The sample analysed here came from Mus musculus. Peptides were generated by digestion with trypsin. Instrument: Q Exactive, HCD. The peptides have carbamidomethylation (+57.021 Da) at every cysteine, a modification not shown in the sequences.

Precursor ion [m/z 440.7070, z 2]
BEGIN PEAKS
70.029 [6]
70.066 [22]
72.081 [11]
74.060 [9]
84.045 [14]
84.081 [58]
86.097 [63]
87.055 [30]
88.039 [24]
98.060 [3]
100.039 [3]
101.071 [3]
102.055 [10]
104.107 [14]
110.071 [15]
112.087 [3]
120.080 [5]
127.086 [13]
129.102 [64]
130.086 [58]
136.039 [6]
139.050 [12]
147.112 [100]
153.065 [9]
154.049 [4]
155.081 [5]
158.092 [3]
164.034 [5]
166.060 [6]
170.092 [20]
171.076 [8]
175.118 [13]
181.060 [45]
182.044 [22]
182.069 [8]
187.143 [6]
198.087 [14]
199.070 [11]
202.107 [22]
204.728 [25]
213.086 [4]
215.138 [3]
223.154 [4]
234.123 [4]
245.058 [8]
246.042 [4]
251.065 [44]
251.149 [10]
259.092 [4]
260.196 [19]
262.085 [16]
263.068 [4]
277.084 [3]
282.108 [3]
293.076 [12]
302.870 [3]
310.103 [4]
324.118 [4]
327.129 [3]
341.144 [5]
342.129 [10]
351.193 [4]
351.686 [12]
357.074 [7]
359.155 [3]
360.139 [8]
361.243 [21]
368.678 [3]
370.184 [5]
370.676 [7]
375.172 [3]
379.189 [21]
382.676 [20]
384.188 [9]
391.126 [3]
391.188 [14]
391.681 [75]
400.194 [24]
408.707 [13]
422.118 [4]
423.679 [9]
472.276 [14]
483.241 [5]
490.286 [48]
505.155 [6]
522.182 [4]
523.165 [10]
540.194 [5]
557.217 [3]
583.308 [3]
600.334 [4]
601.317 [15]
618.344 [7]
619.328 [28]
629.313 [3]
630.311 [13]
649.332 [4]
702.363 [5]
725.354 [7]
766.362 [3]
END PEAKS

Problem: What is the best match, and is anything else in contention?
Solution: NM[Oxidation]EQ[Deamidated]TIK
Certainty: near certain
Other contenders: nothing close

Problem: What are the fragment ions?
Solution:
74.060	imm(T)
84.045	imm(E-H2O)
84.081	imm(K-NH3)
86.097	imm(L/I)
87.055	a1
102.055	imm(E)
129.102	y1-H2O
130.086	y1-NH3
147.112	y1
198.087	b2-CH4SO
245.058	b2-NH3
260.196	y2
262.085	b2
327.129	b3-CH4SO
342.129	internal EQ[Deamidated]T-H2O
360.139	internal EQ[Deamidated]T
361.243	y3
375.172	y6-NH3^2+
391.126	b3
408.707	p-CH4SO^2+
472.276	y4-H2O
490.286	y4
557.217	b5-CH4SO
601.317	y5-H2O
619.328	y5
702.363	y6-CH4SO
766.362	y6

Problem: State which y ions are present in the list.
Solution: y1, y2, y3, y4, y5 and y6.

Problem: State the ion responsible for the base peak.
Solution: The peak at m/z 147.112 belongs to y1, i.e. the last residue (K), charge 1+.

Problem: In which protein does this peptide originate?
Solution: Myosin-6 (Myh6, Q02566), residues 1787 to 1793; it is shared, with other genes numbering 2.

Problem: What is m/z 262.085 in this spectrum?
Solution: m/z: 262.085 | Ion: b2 | Description: the first 2 residues (NM), charge 1+